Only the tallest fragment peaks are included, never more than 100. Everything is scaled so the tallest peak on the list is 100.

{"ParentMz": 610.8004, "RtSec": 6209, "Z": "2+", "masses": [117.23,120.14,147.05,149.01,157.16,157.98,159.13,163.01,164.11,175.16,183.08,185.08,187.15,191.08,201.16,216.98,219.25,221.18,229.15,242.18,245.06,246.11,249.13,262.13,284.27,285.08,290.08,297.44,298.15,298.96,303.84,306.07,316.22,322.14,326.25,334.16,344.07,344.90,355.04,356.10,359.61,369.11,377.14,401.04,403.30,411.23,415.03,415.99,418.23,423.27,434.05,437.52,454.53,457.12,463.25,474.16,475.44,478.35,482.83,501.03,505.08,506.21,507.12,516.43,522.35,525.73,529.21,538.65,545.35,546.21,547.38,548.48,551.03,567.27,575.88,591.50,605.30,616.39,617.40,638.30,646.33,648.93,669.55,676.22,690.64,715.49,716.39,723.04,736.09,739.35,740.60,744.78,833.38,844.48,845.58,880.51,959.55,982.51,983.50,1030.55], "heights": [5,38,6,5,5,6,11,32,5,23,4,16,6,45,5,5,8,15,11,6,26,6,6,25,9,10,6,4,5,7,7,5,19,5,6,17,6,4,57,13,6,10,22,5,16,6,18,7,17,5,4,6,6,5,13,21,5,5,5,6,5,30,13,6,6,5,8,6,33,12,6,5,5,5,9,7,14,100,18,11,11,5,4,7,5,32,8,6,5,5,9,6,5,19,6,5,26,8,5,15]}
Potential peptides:
1. [+43.0058]-FADEVAAALDR (prob. 0.90)
Modified residues: carbamylation on the N-terminus
Elemental formula: C52H81N15O19
Precursor error: +2.4 ppm
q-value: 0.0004
Observed mass: 1219.586 Da
Residues the ladder does not order: L9-D10
Assignments:
imm. F 120.14
y1-H2O 157.16
a1 163.01
y1 175.16
b1 191.08
b2 262.13
b3 377.14
y3 403.30
y4 474.16
b4 506.21
b4 isotope 507.12
y5 545.35
y5 isotope 546.21
b5 605.30
y6 616.39
y6 isotope 617.40
y7 715.49
y7 isotope 716.39
y8 844.48
y8 isotope 845.58
y9 959.55
y10 1030.55

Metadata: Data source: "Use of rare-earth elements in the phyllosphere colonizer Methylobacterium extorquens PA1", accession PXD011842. The sample derives from Methylorubrum extorquens PA1. Sample conditions: strain: PA1; material: bacterial cells. Digested with trypsin. The peptide ions were fragmented by HCD; the mass spectrometer was Orbitrap Fusion. Low-resolution MS/MS; allow 0.5 m/z on fragment masses.